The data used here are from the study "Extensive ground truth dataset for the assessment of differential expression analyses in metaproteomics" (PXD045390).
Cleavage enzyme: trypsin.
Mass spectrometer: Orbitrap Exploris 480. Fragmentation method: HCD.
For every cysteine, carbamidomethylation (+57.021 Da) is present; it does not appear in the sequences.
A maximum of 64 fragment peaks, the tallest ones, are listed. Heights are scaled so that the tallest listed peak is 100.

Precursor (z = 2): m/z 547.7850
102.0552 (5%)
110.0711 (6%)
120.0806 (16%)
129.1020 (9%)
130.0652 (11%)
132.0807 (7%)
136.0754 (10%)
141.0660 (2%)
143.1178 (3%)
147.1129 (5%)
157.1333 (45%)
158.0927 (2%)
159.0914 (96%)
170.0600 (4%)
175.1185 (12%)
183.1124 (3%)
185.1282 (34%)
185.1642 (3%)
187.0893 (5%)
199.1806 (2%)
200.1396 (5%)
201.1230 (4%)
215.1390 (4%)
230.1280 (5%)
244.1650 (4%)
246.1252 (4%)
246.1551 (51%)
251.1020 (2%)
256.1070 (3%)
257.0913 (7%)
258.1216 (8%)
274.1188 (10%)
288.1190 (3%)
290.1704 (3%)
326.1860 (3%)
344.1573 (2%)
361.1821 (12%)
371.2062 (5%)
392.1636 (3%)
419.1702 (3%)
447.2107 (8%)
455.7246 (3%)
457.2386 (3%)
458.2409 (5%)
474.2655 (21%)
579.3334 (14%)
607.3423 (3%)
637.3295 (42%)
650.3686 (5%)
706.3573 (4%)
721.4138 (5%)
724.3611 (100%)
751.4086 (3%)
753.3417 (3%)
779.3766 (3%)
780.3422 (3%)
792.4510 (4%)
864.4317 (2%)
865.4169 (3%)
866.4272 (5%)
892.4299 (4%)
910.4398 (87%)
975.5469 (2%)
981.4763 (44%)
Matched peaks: {"175.12": "y1", "246.16": "y2", "361.18": "y3", "474.27": "y4", "637.33": "y5", "724.36": "y6", "910.44": "y7", "455.72": "y7(2+)", "981.48": "y8", "185.13": "b2", "371.21": "b3", "458.24": "b4", "158.09": "y1-NH3", "344.16": "y3-NH3", "457.24": "y4-NH3", "706.36": "y6-H2O", "892.43": "y7-H2O", "447.21": "y7-NH3(2+)", "157.13": "a2", "230.13": "int AW-CO", "246.13": "int WS-CO", "251.10": "int SY", "256.11": "int WS-H2O", "258.12": "int AW", "274.12": "int WS", "136.08": "imm Y", "159.09": "imm W"}
Candidate: IAWSYIDAR
Assignment confidence: near certain, 99%
Close rivals: none
Precursor mass error: -0.2 ppm | Matched intensity: 78% | Backbone bonds with an ion: 8 of 8 | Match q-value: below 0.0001 | Order not fixed by the main ion series: none